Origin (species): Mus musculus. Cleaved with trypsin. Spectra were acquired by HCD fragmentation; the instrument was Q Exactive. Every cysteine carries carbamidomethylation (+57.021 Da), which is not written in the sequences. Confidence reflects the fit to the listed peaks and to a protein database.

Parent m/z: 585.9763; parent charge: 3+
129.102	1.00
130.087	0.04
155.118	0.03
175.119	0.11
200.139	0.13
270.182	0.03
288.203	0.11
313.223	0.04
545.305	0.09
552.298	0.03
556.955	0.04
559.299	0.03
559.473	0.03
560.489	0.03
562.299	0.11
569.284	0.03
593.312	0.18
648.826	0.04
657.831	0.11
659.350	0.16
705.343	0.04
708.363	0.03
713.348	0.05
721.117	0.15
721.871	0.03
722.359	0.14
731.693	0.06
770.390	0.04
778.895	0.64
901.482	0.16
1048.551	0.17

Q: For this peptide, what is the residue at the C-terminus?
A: R (arginine).

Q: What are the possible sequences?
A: AKLEEHFK[GG]NQELR (firm)

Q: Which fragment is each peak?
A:
- y1, 175.119
- y2, 288.203
- y4, 545.305
- y5, 659.350
- y6, 901.482
- y7, 1048.551
- y8++, 593.312
- y9++, 657.831
- y10++, 722.359
- y11++, 778.895
- y12+++, 562.299
- b2, 200.139
- b3, 313.223
- b6, 708.363
- y9-H2O++, 648.826
- y10-H2O++, 713.348
- y11-NH3++, 770.390